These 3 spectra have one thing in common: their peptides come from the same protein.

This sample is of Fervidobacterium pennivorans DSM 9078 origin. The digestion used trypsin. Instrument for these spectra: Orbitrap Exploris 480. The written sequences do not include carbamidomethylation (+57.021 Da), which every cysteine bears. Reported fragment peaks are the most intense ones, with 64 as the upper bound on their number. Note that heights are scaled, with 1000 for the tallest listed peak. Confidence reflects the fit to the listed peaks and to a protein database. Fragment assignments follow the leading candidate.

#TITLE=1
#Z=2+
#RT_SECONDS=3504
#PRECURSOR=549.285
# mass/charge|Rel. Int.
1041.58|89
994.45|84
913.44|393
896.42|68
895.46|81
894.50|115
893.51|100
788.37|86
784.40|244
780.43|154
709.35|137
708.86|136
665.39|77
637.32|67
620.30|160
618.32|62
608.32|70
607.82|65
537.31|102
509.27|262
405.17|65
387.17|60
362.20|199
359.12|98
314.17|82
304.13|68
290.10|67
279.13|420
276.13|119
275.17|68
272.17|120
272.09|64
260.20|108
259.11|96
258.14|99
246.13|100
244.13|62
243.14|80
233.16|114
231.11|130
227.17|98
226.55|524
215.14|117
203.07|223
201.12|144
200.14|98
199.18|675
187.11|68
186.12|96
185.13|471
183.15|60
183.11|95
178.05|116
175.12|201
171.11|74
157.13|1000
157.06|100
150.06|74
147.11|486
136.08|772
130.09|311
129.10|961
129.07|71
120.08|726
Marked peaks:
147.11: y1 +K
275.17: y2 +Q
362.20: y3 +S
509.27: y4 +F
637.32: y5 +Q
784.40: y6 +F
913.44: y7 +E
185.13: b2 +AL
314.17: b3 +E
129.10: y1-H2O
130.09: y1-NH3
258.14: y2-NH3
620.30: y5-NH3
896.42: y7-NH3
157.13: a2
387.17: internal EFQ-H2O
405.17: internal EFQ
120.08: Imm-F
Top hit: ALEFQFSQK (prob. 99%)

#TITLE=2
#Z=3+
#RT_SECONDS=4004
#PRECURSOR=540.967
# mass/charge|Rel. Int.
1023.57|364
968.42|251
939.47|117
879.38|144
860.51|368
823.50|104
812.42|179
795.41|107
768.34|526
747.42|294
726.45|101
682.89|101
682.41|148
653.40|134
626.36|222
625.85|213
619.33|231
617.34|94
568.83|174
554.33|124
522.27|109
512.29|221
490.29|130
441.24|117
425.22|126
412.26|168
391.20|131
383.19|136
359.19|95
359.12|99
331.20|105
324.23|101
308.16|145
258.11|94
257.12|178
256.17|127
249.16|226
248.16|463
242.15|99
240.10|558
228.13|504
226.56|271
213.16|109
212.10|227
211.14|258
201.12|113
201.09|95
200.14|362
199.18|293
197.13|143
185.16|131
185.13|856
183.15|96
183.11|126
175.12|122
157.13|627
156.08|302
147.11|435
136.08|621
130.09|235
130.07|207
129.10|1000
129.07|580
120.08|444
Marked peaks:
147.11: y1 +K
248.16: y2 +T
490.29: y4 +LE
619.33: y5 +E
747.42: y6 +K
860.51: y7 +L
1023.57: y8 +Y
512.29: y8²⁺
568.83: y9²⁺ +L
625.85: y10²⁺ +N
258.11: b2 +EQ
129.10: y1-H2O
130.09: y1-NH3
359.19: y3-H2O
617.34: y10-NH3²⁺
240.10: b2-H2O
391.20: internal NLY
136.08: Imm-Y
626.36: y10²⁺ 13C
Top hit: EQINLYLKELETK (prob. 99%)

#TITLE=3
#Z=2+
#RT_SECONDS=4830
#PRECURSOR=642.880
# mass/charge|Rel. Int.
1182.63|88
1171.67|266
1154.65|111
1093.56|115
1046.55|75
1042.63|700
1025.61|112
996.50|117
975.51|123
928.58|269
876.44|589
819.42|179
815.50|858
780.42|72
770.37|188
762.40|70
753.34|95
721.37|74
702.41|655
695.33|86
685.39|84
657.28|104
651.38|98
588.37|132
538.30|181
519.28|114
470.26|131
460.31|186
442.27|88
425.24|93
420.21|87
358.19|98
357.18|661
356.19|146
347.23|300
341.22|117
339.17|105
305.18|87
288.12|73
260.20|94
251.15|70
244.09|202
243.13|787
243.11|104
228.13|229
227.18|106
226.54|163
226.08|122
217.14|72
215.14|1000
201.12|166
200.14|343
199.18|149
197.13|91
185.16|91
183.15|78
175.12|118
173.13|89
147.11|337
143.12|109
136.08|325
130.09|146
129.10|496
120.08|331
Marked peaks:
147.11: y1 +K
260.20: y2 +L
347.23: y3 +S
460.31: y4 +L
588.37: y5 +Q
702.41: y6 +N
815.50: y7 +L
928.58: y8 +L
1042.63: y9 +N
1171.67: y10 +E
243.13: b2 +IE
357.18: b3 +N
470.26: b4 +L
129.10: y1-H2O
130.09: y1-NH3
685.39: y6-NH3
1025.61: y9-NH3
339.17: b3-H2O
215.14: a2
173.13: internal LS-CO
199.18: internal LL-CO
200.14: internal NL-CO
201.12: internal LS
226.08: internal EN-H2O
227.18: internal LL
228.13: internal NL
243.11: internal NQ
244.09: internal EN
341.22: internal NLL
356.19: internal LNQ
Top hit: IENLLNQLSLK (prob. 99%)
Probable co-eluting peptide: LHPMELLPSEEISLYR, 3+, precursor 643.00. Ions: y1 175.12, b2 251.15, y4 538.30, y5 651.38, b6 721.37, y6 780.42, y8 996.50, y9 1093.56

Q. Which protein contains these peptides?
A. Diguanylate cyclase (GGDEF) domain-containing protein (Ferpe_0273, H9UA71).

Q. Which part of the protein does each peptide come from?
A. ALEFQFSQK (50-58), IENLLNQLSLK (124-134), EQINLYLKELETK (315-327).

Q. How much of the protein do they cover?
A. The peptides cover 33 of the 500 residues, i.e. 7%.